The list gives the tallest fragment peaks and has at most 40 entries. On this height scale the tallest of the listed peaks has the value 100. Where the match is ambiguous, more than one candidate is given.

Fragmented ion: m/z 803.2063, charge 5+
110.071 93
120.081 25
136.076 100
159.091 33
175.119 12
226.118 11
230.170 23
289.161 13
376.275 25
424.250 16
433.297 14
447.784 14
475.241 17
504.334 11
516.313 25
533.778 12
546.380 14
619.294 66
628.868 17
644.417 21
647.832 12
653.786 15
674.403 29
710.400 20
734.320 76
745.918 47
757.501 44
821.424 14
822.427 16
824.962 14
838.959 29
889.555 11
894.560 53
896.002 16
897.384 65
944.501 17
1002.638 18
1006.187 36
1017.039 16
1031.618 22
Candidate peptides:
- [TMT6plex]-STLLIHHPQYAWLQDLGLREDNEGVYN[Deamidated]GSWGGR (confidence 0.99)
Monoisotopic mass: 4010.9867 Da | Error: +2.1 ppm | Explained intensity: 75% | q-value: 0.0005 | From protein: Alpha-aminoadipic semialdehyde dehydrogenase (Aldh7a1, Q9DBF1) | Position in protein: 30-62 | Precursor neutral mass: 4010.995 Da | Residues whose order the peaks leave open: S1-L4, P8-Q9, L13-D15, L16-G24, G28-S29
Annotation: 110.071: imm. H | 136.076: imm. Y | 159.091: imm. W | 175.119: y1 | 226.118: internal PQ | 230.170: whole tag | 289.161: y3 | 447.784: b6++ | 475.241: y4 | 516.313: b7++ | 619.294: y6 | 628.868: b9++ | 644.417: b4 | 710.400: b10++ | 734.320: y7 | 745.918: b11++ | 757.501: b5 | 838.959: b12++ | 894.560: b6 | 897.384: y8 | 1006.187: b24+++ | 1017.039: b15++ | 1031.618: b7

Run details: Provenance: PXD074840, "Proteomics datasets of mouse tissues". This one is from Mus musculus. The sample: strain: C57BL/6N; sex: male and female mixed in TMT set. The digesting enzyme was trypsin. Data were collected with HCD fragmentation on Orbitrap Exploris 240.